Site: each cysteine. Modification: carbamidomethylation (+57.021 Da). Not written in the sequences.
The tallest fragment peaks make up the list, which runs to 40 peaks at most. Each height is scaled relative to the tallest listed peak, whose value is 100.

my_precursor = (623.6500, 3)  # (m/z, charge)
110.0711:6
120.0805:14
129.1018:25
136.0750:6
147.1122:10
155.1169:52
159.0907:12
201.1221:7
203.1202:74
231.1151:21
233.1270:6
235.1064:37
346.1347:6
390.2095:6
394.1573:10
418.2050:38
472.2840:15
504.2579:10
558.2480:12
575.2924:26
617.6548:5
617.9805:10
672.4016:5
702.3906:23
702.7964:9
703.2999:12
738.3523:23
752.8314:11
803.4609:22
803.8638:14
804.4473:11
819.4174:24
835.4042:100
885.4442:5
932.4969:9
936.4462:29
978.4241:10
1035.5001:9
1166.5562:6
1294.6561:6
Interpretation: VMTNKKMVTPYANGWK as its M+1 isotope (fairly high)
Calculated monoisotopic mass: 1866.9484 Da; From protein: RNA binding protein fox-1 homolog 2 (RBFOX2, O43251); Organism: Homo sapiens; Observed mass: 1867.928 Da (M+1 peak)
Fragment matches: 835.4042 is y(7); 203.1202 is a(2); 418.2050 is y(7)^2; 235.1064 is int YA; 936.4462 is y(8); 575.2924 is y(5); 129.1018 is y(1)-18; 819.4174 is y(14)^2; 702.3906 is b(6); 738.3523 is y(6); 231.1151 is b(2); 472.2840 is int TNKK; 159.0907 is immonium W; 147.1122 is y(1); 504.2579 is y(4); 932.4969 is b(8); 1035.5001 is y(9); 201.1221 is int VT; 390.2095 is y(3); 136.0750 is immonium Y; 1166.5562 is y(10); 1294.6561 is y(11); 617.6548 is precursor-17^3

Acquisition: The analysed material came from Homo sapiens. Digestion of the proteins employed trypsin. Frag. method: HCD.